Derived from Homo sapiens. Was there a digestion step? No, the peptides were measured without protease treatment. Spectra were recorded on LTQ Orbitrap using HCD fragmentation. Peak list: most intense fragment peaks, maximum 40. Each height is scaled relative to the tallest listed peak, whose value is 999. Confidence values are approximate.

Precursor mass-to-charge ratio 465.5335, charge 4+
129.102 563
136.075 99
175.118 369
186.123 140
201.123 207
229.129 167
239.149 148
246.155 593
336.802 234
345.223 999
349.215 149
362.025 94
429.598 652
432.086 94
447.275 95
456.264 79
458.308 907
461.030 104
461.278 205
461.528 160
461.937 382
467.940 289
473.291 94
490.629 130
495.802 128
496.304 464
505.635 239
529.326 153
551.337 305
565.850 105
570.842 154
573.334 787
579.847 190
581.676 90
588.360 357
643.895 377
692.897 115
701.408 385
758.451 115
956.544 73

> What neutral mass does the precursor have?
1858.105 Da. Working: subtract the proton mass 1.00728 from the m/z, then multiply by 4.

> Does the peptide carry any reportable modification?
No modification to report.

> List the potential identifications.
VRVWRYLKGKDLVAR
Assignment confidence: 99%

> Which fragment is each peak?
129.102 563 ?
136.075 99 Y immonium
175.118 369 y1
186.123 140 int(KG)
201.123 207 ?
229.129 167 y2-NH3
239.149 148 b2-NH3
246.155 593 y2
336.802 234 ?
345.223 999 y3
349.215 149 b5(2+)
362.025 94 ?
429.598 652 b10(3+)
432.086 94 ?
447.275 95 ?
456.264 79 ?
458.308 907 y4
461.030 104 prec-H2O(4+)
461.278 205 prec-NH3(4+)
461.528 160 prec-NH3(4+) M+1
461.937 382 ?
467.940 289 b11(3+)
473.291 94 ?
490.629 130 ?
495.802 128 ?
496.304 464 ?
505.635 239 b12(3+)
529.326 153 ?
551.337 305 b8(2+)
565.850 105 ?
570.842 154 b9-H2O(2+)
573.334 787 y5
579.847 190 b9(2+)
581.676 90 ?
588.360 357 ?
643.895 377 b10(2+)
692.897 115 b11-NH3(2+)
701.408 385 b11(2+)
758.451 115 y7
956.544 73 b7-NH3

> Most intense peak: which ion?
The peak at m/z 345.223 is y3: the last 3 residues (VAR), charge 1+.

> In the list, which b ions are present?
b5, b8, b9, b10, b11 and b12.

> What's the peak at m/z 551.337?
m/z 551.337 is labelled b8(2+), which refers to the first 8 residues (VRVWRYLK), charge 2+.